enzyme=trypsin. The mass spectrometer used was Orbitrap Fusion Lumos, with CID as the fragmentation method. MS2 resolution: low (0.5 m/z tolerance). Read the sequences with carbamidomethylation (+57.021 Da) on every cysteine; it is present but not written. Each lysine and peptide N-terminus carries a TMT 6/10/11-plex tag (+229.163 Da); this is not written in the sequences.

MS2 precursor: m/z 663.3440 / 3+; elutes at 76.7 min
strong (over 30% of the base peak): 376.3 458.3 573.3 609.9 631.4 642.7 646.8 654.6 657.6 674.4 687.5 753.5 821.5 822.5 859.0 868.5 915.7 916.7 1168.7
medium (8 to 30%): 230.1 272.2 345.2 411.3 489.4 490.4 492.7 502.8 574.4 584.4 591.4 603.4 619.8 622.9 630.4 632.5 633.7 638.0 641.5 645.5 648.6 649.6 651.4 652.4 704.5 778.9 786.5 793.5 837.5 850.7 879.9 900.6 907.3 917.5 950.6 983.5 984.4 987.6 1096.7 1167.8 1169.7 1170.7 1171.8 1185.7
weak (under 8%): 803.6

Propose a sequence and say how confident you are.
DSGNAFYSNVLYRPR
Assignment confidence: very strong

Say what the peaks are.
ion	m/z
y2	272.2
b1	345.2
y3-NH3 or b6++	411.3
b3	489.4
b3 iso1	490.4
b7++	492.7
y8++	502.8
y4-H2O	573.3
y4-H2O iso1	574.4
y9++ or b9-H2O++	584.4
y4	591.4
b4	603.4
b10++	642.7
parent-H2O+++	657.6
b5	674.4
y5	704.5
y13++	778.9
y6-NH3	786.5
a6	793.5
y6	803.6
b6	821.5
b13++	859.0
y9	1167.8
b9	1185.7